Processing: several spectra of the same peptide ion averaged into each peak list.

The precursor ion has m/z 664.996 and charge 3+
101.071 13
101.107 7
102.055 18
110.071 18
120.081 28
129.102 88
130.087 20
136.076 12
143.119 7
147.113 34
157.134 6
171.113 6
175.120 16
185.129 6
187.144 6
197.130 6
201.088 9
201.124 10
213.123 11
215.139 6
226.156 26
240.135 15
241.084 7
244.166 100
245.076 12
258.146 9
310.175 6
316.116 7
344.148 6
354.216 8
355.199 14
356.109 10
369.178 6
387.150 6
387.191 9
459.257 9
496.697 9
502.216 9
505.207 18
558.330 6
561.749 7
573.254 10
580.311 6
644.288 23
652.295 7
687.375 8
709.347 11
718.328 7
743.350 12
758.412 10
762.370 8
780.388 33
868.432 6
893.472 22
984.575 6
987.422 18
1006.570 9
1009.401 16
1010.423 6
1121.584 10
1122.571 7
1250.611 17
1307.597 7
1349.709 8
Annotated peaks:
147.113	y1 +K
244.166	y2 +P
459.257	y4 +SQ
558.330	y5 +V
687.375	y6 +E
758.412	y7 +A
984.575	y9 +LL
1121.584	y10 +D[Cation:Na]
1250.611	y11 +E
1349.709	y12 +V
868.432	y16++
258.146	b2 +KE
387.191	b3 +E
502.216	b4 +D
573.254	b5 +A
644.288	b6 +A
743.350	b7 +V
1009.401	b9 +ED[Cation:Na]
505.207	b9++
561.749	b10++ +L
718.328	b13++ +LAE
129.102	y1-H2O
130.087	y1-NH3
226.156	y2-H2O
354.216	y3-H2O
355.199	y3-NH3
240.135	b2-H2O
369.178	b3-H2O
496.697	b9-NH3++
709.347	b13-H2O++
101.107	a1
143.119	internal AV-CO
157.134	internal LA-CO
171.113	internal AV
185.129	internal LA
201.088	internal AE
245.076	internal ED
316.116	internal EDA
387.150	internal EDAA
101.071	imm(Q)
102.055	imm(E)
1122.571	y10 isotope
Sequence: KEEDAAVEDLLAEVSQPK and a sodium ion in place of a proton (+21.982 Da), position not fixed by the fragments (confident)
Species: Escherichia coli

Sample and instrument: The specimen is from Escherichia coli. The method of fragmentation was HCD.